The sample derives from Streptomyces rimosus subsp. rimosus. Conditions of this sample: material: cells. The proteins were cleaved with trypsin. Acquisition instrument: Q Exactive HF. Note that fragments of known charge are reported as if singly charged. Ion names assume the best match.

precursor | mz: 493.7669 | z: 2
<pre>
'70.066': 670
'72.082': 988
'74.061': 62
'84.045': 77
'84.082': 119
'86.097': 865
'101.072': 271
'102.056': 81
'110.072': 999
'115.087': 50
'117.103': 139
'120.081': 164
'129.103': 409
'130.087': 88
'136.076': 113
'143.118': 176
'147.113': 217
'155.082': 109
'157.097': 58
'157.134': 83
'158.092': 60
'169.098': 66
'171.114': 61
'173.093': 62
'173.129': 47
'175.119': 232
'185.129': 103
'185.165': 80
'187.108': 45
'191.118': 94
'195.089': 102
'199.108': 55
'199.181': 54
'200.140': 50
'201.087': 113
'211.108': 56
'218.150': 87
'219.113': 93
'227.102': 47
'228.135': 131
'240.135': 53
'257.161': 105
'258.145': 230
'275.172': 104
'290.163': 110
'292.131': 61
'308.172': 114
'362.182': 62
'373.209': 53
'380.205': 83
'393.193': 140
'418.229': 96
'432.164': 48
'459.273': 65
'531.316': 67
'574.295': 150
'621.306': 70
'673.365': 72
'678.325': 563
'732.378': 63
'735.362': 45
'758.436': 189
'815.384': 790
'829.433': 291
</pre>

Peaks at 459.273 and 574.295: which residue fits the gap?
The two peaks differ by 115.022; this matches aspartate (D), residue mass 115.027.

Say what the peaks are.
72.082 [Imm-V], 84.045 [Imm-E-H2O], 86.097 [Imm-L/I], 102.056 [a1], 158.092 [y1-NH3], 173.093 [a2], 175.119 [y1], 201.087 [b2], 228.135 [int VAG], 459.273 [y5], 574.295 [y6], 673.365 [y7]

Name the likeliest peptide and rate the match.
EALVDVAGGR - 0.98

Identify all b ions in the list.
b2.

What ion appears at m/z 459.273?
The ion y5 gives the peak at m/z 459.273; it corresponds to the last 5 residues (VAGGR), charge 1+.

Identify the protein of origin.
Long-chain-fatty-acid--CoA ligase (fadD, A0ABY3YXM3), residues 55 to 64.

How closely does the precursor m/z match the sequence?
Referenced to the computed m/z of 493.7669, the error is 0.0 ppm.